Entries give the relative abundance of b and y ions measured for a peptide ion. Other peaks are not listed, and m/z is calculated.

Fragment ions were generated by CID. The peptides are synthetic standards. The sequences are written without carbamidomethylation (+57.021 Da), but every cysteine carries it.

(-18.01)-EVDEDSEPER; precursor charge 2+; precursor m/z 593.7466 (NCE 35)
175.119,0.01 [y1]
326.135,0.02 [b3]
401.214,1.00 [y3]
455.177,0.05 [b4]
488.696,0.08 [y8^2+]
530.257,0.11 [y4]
570.204,0.26 [b5]
617.289,0.11 [y5]
657.236,0.11 [b6]
732.316,0.13 [y6]
786.279,0.26 [b7]
1012.374,0.02 [b9]

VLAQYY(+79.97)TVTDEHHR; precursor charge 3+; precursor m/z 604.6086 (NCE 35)
213.160,0.07 [b2]
284.197,0.02 [b3]
312.178,0.01 [y2]
412.255,0.02 [b4]
497.739,0.01 [y8^2+]
575.319,0.02 [b5]
578.279,0.05 [y4]
619.253,0.05 [y9^2+]
700.785,0.18 [y10^2+]
750.824,0.04 [b12^2+]
764.814,0.06 [y11^2+]
794.354,0.01 [y6]
800.333,1.00 [y12^2+]
819.353,0.01 [b13^2+]
856.875,0.11 [y13^2+]

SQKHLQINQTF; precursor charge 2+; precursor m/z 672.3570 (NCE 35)
216.098,0.07 [b2]
267.134,0.13 [y2]
344.193,0.13 [b3]
361.701,0.03 [b6^2+]
395.193,0.08 [y3]
418.243,0.03 [b7^2+]
475.264,0.07 [b8^2+]
481.252,0.04 [b4]
500.764,0.03 [y8^2+]
509.235,0.21 [y4]
539.294,0.30 [b9^2+]
564.812,0.10 [y9^2+]
589.817,1.00 [b10^2+]
594.336,0.53 [b5]
622.320,0.15 [y5]
628.841,0.05 [y10^2+]
722.394,0.40 [b6]
750.378,0.22 [y6]
835.478,0.87 [b7]
863.462,0.08 [y7]
949.521,0.25 [b8]
1000.521,0.17 [y8]
1077.580,0.14 [b9]
1128.616,0.10 [y9]

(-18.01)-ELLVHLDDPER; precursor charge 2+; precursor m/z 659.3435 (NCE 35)
338.207,0.06 [b3]
401.214,1.00 [y3]
437.276,0.01 [b4]
441.209,0.33 [y7^2+]
490.743,0.08 [y8^2+]
516.241,0.15 [y4]
547.285,0.04 [y9^2+]
574.335,0.25 [b5]
631.268,0.20 [y5]
687.419,0.10 [b6]
744.352,0.29 [y6]
802.446,0.18 [b7]
881.411,0.38 [y7]
917.473,0.95 [b8]
980.480,0.02 [y8]
1143.568,0.04 [b10]

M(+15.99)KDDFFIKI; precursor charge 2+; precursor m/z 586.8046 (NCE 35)
260.197,0.22 [y2]
276.138,0.06 [b2]
327.134,0.04 [b5^2+]
373.281,0.06 [y3]
391.165,0.08 [b3]
391.726,0.03 [y6^2+]
449.239,0.03 [y7^2+]
457.210,0.03 [b7^2+]
506.192,0.18 [b4]
513.287,0.02 [y8^2+]
520.349,0.21 [y4]
521.257,0.16 [b8^2+]
653.260,0.05 [b5]
667.418,0.17 [y5]
782.445,0.24 [y6]
800.328,0.21 [b6]
897.472,0.17 [y7]
913.412,1.00 [b7]
1025.567,0.02 [y8]
1041.507,0.06 [b8]